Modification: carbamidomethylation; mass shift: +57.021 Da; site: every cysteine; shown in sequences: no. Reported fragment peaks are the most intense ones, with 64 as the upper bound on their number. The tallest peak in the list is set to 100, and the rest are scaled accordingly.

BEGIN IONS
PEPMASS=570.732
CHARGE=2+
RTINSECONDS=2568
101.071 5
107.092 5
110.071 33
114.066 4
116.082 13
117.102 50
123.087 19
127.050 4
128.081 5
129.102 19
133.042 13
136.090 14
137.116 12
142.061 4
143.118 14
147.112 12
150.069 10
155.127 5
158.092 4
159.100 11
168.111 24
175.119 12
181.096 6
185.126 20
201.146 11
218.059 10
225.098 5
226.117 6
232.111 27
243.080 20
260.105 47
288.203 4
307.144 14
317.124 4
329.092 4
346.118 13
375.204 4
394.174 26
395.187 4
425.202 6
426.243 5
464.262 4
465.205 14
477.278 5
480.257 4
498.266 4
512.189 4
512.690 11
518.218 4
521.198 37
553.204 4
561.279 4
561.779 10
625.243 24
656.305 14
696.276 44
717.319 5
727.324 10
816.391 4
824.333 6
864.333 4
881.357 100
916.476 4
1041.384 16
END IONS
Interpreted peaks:
147.112,y1 +K
307.144,y2 +C
394.174,y3 +S
465.205,y4 +A
625.243,y5 +C
696.276,y6 +A
824.333,y7 +Q
881.357,y8 +G
1041.384,y9 +C
521.198,y9++
260.105,b2 +VC
317.124,b3 +G
129.102,y1-H2O
864.333,y8-NH3
512.189,y9-H2O++
512.690,y9-NH3++
232.111,a2
218.059,int(CG)
346.118,int(CGQ)
101.071,immonium Q
133.042,immonium C(cam)
Best hit: VCGQACASCK
Estimated probability: 0.99
Mods: only the fixed ones
Matched intensity: 52%
Cleavages seen: 9 of 9
Source protein: Laminin subunit alpha-5 (LAMA5, O15230)
Location: 803-812
Organism: Homo sapiens
Neutral mass: 1139.449 Da
Order not shown by the fragments: none

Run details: The biological source of the sample is Homo sapiens. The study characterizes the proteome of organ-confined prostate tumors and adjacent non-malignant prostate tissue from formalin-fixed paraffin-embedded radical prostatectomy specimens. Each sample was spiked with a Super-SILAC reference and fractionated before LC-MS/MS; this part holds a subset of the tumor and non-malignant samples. Sample details: material: prostate tissue (FFPE radical prostatectomy); extract: whole cell protein extract, SAX fractionated; method: Super-SILAC spike-in reference, Q Exactive. Tandem mass spectra were obtained by HCD.